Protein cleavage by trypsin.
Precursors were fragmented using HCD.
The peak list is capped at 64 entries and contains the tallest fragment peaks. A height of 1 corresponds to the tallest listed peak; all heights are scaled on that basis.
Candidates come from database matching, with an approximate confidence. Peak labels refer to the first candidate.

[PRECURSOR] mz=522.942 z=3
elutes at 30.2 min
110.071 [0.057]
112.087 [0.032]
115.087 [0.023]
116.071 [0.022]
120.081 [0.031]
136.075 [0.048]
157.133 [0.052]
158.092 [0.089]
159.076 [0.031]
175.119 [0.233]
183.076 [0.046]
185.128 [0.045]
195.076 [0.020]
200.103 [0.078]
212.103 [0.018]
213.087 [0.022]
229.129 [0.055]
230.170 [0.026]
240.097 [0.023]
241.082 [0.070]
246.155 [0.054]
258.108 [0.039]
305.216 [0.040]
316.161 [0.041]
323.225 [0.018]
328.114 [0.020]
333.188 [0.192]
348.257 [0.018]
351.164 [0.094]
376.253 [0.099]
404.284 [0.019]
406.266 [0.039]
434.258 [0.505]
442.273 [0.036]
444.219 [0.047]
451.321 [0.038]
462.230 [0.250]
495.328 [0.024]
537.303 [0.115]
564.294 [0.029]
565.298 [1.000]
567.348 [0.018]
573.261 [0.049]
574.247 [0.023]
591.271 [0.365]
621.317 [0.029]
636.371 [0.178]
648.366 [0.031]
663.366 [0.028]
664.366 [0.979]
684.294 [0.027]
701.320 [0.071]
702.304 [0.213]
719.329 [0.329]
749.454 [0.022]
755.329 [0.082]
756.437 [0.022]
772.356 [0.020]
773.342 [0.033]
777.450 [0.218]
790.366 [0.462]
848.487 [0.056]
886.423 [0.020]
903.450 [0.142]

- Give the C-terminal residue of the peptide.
  Arginine, symbol R.

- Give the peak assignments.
  175.12: y1 +R
246.16: y2 +A
333.19: y3 +S
462.23: y4 +E
591.27: y5 +E
719.33: y6 +Q
790.37: y7 +A
903.45: y8 +L
434.26: b1 +(tmtpro)-E
565.30: b2 +M
664.37: b3 +V
777.45: b4 +L
848.49: b5 +A
158.09: y1-NH3
229.13: y2-NH3
316.16: y3-NH3
444.22: y4-H2O
573.26: y5-H2O
574.25: y5-NH3
701.32: y6-H2O
702.30: y6-NH3
351.16: y6-H2O++
772.36: y7-H2O
773.34: y7-NH3
886.42: y8-NH3
406.27: a1
537.30: a2
636.37: a3
749.45: a4
157.13: LA-CO internal
159.08: SA internal
185.13: LA internal
200.10: AQ internal
240.10: QE-H2O internal
258.11: QE internal
112.09: imm. R-NH3
305.22: cleaved tag

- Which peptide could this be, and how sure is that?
  (tmtpro)-EMVLAQEESAR
Probability correct: 99%

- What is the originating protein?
  ELKS/Rab6-interacting/CAST family member 1 (ERC1, Q8IUD2), residues 857 to 867.

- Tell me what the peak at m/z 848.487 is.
  m/z 848.487 = b5; the first 5 residues (EMVLA), charge 1+.

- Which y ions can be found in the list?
  y1, y2, y3, y4, y5, y6, y7 and y8.